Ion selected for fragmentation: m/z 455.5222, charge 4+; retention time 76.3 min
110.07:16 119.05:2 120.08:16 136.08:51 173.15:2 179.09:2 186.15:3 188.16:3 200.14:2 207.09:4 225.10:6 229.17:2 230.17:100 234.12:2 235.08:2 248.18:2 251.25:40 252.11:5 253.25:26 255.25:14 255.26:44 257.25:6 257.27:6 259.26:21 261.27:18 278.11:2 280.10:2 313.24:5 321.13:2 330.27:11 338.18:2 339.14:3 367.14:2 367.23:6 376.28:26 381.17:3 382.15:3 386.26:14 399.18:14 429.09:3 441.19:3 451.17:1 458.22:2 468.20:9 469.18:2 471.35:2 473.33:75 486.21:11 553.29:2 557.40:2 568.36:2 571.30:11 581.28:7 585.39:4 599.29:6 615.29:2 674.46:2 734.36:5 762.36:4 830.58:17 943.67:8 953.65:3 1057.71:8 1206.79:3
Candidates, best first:
1. FNHSLYNLK(tmt)PK(tmt) (99%)
Modified residues: a TMT 6/10/11-plex tag on K9 and a TMT 6/10/11-plex tag on K11
Molecular formula: C80[13C]8H137N19[15N]2O20
Error: +2.1 ppm
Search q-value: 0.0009
Measured neutral mass: 1818.060 Da
Residues whose order the peaks leave open: F1-H3
Annotated peaks:
m/z 230.17: whole tag
m/z 473.33: y2
m/z 136.08: imm Y
m/z 376.28: y1
m/z 830.58: y3
m/z 120.08: imm F
m/z 110.07: imm H
m/z 399.18: b3
m/z 486.21: b4
m/z 571.30: a5
m/z 468.20: b4-H2O
m/z 1057.71: y5
m/z 943.67: y4
m/z 581.28: b5-H2O
m/z 599.29: b5
m/z 225.10: int. HS
m/z 734.36: a6
m/z 252.11: int. NH
m/z 207.09: int. HS-H2O
m/z 585.39: int. NLK(tmt)
m/z 762.36: b6
m/z 381.17: b3-H2O
m/z 339.14: int. NHS
m/z 382.15: b3-NH3
m/z 471.35: int. LK(tmt)
m/z 278.11: int. YN
m/z 321.13: int. NHS-H2O
m/z 338.18: int. HSL
m/z 234.12: a2
m/z 458.22: a4

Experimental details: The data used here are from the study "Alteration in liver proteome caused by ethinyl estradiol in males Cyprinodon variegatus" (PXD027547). organism=Cyprinodon variegatus. Sample details: run type: fraction series; material: liver; sex: male; TMT mix: 5 ethinyl estradiol 100 ng/L pools and 5 solvent control (DMSO) pools; time: 7 days exposure. The proteins had been digested by trypsin. What were the spectra measured on? LTQ Orbitrap Elite.